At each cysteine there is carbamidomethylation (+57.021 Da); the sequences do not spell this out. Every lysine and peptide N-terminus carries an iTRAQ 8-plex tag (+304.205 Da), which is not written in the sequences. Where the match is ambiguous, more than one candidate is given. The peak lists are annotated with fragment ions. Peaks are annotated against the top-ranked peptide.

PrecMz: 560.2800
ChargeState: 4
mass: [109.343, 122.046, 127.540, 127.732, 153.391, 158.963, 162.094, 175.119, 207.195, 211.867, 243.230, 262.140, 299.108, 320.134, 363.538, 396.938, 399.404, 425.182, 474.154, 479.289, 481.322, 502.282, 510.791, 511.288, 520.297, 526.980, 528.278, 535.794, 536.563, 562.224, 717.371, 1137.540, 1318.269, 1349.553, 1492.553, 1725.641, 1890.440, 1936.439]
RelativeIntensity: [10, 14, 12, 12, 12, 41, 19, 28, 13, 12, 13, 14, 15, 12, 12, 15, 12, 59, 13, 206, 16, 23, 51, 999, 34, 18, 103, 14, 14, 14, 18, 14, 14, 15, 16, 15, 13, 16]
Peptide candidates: none found

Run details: This one is from Phaeodactylum tricornutum. Experimental condition: material: cells; fraction: fraction 2. Acquired on LTQ Orbitrap Velos.